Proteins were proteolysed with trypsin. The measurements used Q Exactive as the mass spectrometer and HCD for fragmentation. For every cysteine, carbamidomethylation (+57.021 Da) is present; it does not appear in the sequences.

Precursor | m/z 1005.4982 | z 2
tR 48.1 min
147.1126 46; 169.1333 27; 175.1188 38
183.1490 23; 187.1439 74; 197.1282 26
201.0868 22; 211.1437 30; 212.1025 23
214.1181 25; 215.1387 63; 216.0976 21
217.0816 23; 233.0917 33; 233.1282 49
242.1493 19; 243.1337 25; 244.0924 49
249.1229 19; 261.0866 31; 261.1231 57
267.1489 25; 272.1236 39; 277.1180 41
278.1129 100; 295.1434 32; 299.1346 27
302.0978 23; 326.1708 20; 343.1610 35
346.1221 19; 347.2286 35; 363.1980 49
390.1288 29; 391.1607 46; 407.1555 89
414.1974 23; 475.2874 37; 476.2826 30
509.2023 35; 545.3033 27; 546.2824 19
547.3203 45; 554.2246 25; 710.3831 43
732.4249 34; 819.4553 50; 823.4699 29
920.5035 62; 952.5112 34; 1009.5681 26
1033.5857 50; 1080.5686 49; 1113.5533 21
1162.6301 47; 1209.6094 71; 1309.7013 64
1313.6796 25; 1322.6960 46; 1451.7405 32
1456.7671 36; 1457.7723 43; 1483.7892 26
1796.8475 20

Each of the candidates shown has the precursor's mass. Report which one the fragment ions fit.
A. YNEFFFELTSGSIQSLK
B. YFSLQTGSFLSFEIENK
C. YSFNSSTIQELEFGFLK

A fits best.

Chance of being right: 0.99
Ion assignments: y1 (147.1126) | b2-NH3 (261.0866) | b2 (278.1129) | y3 (347.2286) | b3-NH3 (390.1288) | internal NEF (391.1607) | b3 (407.1555) | y4 (475.2874) | b4 (554.2246) | y7 (732.4249) | y8 (819.4553) | y9 (920.5035) | y10 (1033.5857) | y11 (1162.6301) | y12 (1309.7013) | y13 (1456.7671) | y13 isotope (1457.7723)